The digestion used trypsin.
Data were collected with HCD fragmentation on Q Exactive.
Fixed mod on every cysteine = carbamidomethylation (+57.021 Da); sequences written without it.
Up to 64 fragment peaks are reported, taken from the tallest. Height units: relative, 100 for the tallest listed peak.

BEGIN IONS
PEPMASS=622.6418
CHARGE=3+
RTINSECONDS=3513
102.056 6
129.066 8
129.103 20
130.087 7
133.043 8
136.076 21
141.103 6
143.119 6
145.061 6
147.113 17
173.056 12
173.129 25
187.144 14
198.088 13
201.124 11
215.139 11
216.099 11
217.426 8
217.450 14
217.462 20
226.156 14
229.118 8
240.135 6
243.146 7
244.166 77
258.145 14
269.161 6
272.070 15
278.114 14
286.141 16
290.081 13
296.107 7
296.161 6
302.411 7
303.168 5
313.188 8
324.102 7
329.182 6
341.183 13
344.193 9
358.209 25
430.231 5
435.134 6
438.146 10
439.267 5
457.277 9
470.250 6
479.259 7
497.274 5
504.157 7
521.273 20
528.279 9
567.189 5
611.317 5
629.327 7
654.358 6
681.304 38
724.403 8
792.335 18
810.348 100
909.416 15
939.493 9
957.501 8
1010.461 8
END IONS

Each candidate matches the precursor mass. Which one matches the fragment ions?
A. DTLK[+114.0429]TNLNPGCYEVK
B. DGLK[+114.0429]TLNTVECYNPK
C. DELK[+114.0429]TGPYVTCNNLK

B (DGLK[+114.0429]TLNTVECYNPK).

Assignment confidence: 99%
Fragment assignments: 102.056 = Imm-E, 129.103 = y1-H2O, 130.087 = y1-NH3, 133.043 = Imm-C(cam), 136.076 = Imm-Y, 145.061 = a2, 147.113 = y1, 173.056 = b2, 173.129 = int. TV-CO, 187.144 = int. TL-CO, 198.088 = int. NT-H2O, 201.124 = int. TV, 215.139 = int. TL, 216.099 = int. NT, 226.156 = y2-H2O, 229.118 = int. VE, 244.166 = y2, 258.145 = a3, 272.070 = int. EC-H2O, 278.114 = int. YN, 286.141 = b3, 290.081 = int. EC, 296.107 = int. CY-CO, 324.102 = int. CY, 329.182 = int. TLN, 341.183 = y3-NH3, 344.193 = int. K[+114.0429]T, 358.209 = y3, 430.231 = int. TLNT, 438.146 = int. CYN, 439.267 = int. LK[+114.0429]T-H2O, 457.277 = int. LK[+114.0429]T, 470.250 = b8-H2O^2+, 479.259 = b8^2+, 521.273 = y4, 528.279 = b4, 567.189 = int. ECYN, 611.317 = b5-H2O, 629.327 = b5, 681.304 = y5, 724.403 = b6-H2O, 792.335 = y6-H2O, 810.348 = y6, 909.416 = y7, 939.493 = b8-H2O, 957.501 = b8, 1010.461 = y8